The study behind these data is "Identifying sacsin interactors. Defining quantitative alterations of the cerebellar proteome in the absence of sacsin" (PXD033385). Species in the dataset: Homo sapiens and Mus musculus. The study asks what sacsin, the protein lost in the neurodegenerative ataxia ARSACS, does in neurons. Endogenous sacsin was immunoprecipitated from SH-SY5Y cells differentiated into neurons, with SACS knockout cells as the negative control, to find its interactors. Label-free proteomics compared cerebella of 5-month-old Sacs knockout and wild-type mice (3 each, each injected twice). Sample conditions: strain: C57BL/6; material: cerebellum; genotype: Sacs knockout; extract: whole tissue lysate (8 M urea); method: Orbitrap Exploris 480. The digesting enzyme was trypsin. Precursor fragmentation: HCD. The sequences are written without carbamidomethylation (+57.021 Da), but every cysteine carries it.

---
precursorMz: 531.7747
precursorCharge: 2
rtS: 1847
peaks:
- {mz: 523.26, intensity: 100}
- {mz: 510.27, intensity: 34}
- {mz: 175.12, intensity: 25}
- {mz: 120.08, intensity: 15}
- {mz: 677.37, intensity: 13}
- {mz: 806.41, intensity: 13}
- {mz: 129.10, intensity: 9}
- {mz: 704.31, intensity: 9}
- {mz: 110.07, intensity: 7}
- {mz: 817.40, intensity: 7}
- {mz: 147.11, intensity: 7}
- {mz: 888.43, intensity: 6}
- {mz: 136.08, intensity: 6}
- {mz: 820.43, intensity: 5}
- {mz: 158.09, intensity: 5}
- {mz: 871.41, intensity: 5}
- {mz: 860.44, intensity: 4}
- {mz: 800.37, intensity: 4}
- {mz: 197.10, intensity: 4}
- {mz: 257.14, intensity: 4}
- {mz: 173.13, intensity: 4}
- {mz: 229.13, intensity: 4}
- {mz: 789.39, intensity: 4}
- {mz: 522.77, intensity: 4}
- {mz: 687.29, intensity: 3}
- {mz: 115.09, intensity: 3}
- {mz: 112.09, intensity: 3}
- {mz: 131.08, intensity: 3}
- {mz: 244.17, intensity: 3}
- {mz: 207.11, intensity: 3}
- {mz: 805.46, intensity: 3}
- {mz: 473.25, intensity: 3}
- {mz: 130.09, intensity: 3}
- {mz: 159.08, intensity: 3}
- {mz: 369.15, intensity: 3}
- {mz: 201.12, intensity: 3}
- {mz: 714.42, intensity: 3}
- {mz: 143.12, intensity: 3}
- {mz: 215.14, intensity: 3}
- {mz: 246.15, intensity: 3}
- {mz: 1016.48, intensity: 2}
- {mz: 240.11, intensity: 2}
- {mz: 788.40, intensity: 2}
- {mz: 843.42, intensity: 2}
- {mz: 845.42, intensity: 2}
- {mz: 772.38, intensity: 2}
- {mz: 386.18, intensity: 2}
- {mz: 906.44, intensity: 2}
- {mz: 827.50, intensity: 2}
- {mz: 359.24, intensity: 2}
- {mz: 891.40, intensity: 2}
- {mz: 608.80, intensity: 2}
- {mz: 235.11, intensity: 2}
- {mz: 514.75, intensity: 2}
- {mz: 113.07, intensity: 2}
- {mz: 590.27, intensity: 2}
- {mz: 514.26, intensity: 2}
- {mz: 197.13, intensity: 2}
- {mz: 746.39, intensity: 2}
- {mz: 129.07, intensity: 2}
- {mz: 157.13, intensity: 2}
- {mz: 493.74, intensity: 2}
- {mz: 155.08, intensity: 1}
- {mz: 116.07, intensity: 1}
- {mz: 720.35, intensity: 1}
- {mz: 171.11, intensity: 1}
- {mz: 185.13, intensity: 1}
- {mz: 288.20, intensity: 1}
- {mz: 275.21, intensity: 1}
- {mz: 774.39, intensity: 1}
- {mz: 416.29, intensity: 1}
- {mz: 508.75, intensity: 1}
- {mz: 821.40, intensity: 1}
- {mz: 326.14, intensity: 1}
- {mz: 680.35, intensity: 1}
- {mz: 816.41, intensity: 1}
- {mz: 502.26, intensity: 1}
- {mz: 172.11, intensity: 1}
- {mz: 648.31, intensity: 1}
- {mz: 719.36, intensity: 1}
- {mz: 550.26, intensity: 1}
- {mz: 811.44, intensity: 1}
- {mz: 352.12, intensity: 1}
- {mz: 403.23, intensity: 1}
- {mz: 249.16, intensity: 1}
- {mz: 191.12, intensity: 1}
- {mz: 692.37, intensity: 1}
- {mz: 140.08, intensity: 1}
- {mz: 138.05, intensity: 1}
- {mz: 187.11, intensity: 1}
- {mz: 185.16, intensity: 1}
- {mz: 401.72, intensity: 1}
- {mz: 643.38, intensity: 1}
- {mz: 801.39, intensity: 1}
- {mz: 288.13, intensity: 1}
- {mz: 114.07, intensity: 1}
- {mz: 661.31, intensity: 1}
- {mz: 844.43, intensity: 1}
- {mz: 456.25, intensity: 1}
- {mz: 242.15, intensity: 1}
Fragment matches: 175.12 is y1, 246.15 is y2, 359.24 is y3, 677.37 is y6, 806.41 is y7, 257.14 is b2, 386.18 is b3, 590.27 is b5, 704.31 is b6, 817.40 is b7, 888.43 is b8, 158.09 is y1-NH3, 229.13 is y2-NH3, 456.25 is y4-NH3, 788.40 is y7-H2O, 789.39 is y7-NH3, 473.25 is y8-NH3^2, 240.11 is b2-NH3, 369.15 is b3-NH3, 687.29 is b6-NH3, 800.37 is b7-NH3, 871.41 is b8-NH3, 860.44 is a8, 522.77 is p-H2O^2, 523.26 is p-NH3^2, 157.13 is internal-LA-CO, 185.13 is internal-LA, 112.09 is Imm-R-NH3, 120.08 is Imm-F
Putative IDs:
* [Carbamyl]-GREFGNLAR, 80%
Observed mass: 1061.535 Da